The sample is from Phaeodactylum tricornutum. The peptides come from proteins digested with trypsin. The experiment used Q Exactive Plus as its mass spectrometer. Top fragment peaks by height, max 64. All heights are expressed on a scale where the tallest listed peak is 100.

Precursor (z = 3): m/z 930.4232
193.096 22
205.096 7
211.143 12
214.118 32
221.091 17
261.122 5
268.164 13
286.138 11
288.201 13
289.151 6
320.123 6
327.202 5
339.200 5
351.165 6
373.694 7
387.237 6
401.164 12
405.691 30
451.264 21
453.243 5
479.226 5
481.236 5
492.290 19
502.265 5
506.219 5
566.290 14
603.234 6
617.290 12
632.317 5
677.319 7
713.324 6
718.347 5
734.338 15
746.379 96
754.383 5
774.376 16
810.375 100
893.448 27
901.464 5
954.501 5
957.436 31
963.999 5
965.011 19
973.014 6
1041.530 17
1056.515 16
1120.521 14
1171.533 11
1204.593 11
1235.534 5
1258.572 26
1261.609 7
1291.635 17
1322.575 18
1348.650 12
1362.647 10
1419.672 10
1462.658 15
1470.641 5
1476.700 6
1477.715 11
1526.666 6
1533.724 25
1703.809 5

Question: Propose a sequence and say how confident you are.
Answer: GYIGDDIGFDPLGFSDYFPM[Oxidation]DYLR
Probability: 0.99
Other candidates: none

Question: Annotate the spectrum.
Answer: 810.375 is y(6), 746.379 is y(6)-CH4SO, 957.436 is y(7), 405.691 is y(6)++, 893.448 is y(7)-CH4SO, 1258.572 is y(10)-CH4SO, 193.096 is a(2), 451.264 is y(3), 1322.575 is y(10), 221.091 is b(2), 1056.515 is y(8)-CH4SO, 1462.658 is y(12)-CH4SO, 734.338 is b(7), 566.290 is y(4), 1120.521 is y(8), 288.201 is y(2), 268.164 is internal PLG, 401.164 is internal IGDD, 617.290 is internal PLGFSD, 1171.533 is y(9)-CH4SO, 286.138 is internal IGD, 373.694 is y(6)-CH4SO++, 603.234 is b(6)-H2O, 713.324 is y(5), 1526.666 is y(12), 320.123 is internal GFD, 506.219 is b(5), 1235.534 is y(9), 502.265 is internal PLGFS, 479.226 is y(7)++

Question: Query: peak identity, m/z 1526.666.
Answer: The peak at m/z 1526.666 is y(12): the last 12 residues (GFSDYFPMDYLR), charge 1+.